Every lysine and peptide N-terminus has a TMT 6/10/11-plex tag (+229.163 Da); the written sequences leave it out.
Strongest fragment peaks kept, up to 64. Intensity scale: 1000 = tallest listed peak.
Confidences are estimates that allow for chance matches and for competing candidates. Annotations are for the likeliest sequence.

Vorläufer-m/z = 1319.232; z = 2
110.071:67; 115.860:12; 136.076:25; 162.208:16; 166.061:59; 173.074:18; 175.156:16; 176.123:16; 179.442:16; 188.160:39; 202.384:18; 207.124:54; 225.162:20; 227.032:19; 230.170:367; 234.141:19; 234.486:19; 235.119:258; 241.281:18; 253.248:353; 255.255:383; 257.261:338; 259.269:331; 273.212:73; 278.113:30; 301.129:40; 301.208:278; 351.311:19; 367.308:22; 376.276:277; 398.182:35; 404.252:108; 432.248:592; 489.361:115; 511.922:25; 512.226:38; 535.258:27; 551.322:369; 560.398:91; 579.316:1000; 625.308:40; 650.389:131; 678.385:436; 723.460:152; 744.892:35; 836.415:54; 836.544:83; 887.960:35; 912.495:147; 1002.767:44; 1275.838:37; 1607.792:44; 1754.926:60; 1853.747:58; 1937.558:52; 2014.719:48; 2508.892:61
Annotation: {"y1": 376.276, "y2": 489.361, "y3": 560.398, "y4": 723.460, "y5": 836.544, "b1": 301.208, "b2": 432.248, "b3": 579.316, "b4": 678.385, "b6": 912.495, "b13-NH3^2+": 836.415, "a1": 273.212, "a2": 404.252, "a3": 551.322, "a4": 650.389, "int(PH-CO)": 207.124, "int(PH)": 235.119, "int(YN)": 278.113, "int(HY)": 301.129, "int(PHY)": 398.182, "int(PHYN)": 512.226, "int(PHYNL)": 625.308, "H immonium": 110.071, "Y immonium": 136.076, "whole tag": 230.170}
Putative peptide: AMFVPHYNLNANSIIYALK (very high)
Bonds covered: 10 of 18
Measured neutral mass: 2636.449 Da
Specificity: one end was not made by the enzyme

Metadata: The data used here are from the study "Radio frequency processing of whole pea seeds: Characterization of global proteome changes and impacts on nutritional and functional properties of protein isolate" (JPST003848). The sample comes from Lathyrus oleraceus subsp. oleraceus. Sample details: material: seed protein isolate. Protein cleavage by trypsin. Instrument of acquisition: Q Exactive.